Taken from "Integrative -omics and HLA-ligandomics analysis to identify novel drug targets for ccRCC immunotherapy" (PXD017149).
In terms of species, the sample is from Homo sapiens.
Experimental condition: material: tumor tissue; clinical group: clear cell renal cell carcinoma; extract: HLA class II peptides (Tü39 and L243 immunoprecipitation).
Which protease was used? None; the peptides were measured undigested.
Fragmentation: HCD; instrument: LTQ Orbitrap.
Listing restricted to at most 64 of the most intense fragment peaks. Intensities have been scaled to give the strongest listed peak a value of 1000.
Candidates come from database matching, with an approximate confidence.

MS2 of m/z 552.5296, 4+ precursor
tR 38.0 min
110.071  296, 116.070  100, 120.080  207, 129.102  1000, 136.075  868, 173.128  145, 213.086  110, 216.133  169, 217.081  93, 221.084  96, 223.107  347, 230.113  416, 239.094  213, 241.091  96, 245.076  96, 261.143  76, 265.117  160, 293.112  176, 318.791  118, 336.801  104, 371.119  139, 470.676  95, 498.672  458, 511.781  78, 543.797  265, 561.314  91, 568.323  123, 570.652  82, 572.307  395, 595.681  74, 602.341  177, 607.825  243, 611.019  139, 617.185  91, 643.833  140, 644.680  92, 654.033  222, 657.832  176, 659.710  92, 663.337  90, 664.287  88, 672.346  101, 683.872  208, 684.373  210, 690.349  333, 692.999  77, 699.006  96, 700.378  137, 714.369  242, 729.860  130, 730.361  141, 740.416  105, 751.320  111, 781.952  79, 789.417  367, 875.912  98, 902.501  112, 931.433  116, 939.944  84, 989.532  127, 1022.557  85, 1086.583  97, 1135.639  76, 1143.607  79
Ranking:
- ISKQEYDEAGPSIVHRKCF [very strong]
Theoretical neutral mass: 2206.0841 Da
Precursor mass error: +2.4 ppm
Intensity explained: 38%
Bonds covered: 11 of 18
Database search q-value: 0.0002
Assigned peaks: 110.071 [immonium H], 120.080 [immonium F], 136.075 [immonium Y], 173.128 [a2], 543.797 [y9++], 572.307 [y10++], 607.825 [y11++], 663.337 [y12-H2O++], 672.346 [y12++], 690.349 [y5], 729.860 [y13++], 730.361 [y13++ M+1], 789.417 [y6], 875.912 [y15++], 902.501 [y7], 931.433 [y16-NH3++], 939.944 [y16++], 989.532 [y8], 1086.583 [y9], 1143.607 [y10]